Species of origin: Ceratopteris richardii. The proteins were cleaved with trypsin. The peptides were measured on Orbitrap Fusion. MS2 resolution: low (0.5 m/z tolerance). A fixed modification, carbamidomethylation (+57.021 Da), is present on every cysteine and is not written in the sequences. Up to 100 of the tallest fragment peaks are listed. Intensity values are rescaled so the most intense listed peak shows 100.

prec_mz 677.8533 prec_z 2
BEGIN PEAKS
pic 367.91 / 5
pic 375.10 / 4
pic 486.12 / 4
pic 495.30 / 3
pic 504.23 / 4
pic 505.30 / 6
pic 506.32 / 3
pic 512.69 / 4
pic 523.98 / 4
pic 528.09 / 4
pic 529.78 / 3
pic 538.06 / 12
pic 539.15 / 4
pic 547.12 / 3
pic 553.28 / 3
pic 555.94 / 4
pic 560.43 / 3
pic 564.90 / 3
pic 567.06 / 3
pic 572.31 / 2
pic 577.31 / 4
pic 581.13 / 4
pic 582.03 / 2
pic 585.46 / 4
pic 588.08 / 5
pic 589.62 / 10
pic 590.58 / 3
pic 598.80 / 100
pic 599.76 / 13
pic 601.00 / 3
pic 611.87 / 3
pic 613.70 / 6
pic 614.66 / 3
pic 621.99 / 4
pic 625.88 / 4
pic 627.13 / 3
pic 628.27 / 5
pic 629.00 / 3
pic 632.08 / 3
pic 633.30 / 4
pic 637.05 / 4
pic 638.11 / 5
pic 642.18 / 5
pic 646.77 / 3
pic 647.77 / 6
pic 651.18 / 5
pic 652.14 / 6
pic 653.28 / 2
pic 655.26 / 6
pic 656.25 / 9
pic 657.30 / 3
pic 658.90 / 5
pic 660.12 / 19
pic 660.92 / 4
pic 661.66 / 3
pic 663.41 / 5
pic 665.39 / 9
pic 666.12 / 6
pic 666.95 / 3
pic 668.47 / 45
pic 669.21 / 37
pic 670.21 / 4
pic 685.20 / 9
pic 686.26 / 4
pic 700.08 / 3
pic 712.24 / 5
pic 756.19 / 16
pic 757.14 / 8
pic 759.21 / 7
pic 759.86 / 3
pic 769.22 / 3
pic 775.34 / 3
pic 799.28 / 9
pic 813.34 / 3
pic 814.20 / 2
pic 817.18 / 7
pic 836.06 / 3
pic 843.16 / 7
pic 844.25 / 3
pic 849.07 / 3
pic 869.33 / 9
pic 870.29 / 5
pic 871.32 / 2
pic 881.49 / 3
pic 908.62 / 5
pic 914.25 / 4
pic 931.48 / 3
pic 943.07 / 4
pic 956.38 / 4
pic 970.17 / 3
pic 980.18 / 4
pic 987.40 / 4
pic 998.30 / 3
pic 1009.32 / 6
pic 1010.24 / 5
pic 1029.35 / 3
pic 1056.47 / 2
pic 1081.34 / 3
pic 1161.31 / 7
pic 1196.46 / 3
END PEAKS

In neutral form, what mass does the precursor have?
Taking the proton mass 1.00728 off the m/z and then multiplying by 2 gives 1353.692 Da.

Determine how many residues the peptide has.
It contains 12 residues.

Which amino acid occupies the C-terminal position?
It is arginine (R).

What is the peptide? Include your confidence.
ASPTEIAFYTVR - very high, 99%

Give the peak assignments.
y10(2+) (598.80) | prec-H2O(2+) (668.47) | y6 (756.19) | y4 (538.06) | y10-H2O(2+) (589.62) | y7 (869.33) | y5 (685.20) | b8-H2O (799.28) | y6+i (757.14) | b8 (817.18) | b7-H2O (652.14) | y7+i (870.29) | b5 (486.12) | b6-H2O (581.13) | y4+i (539.15) | y3 (375.10) | y5+i (686.26) | y8 (998.30) | y10 (1196.46) | b7-H2O+i (653.28)

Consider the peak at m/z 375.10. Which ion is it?
m/z 375.10, ion y3, the last 3 residues (TVR), charge 1+.

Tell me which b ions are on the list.
b5 and b8.

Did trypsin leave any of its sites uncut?
No site was missed.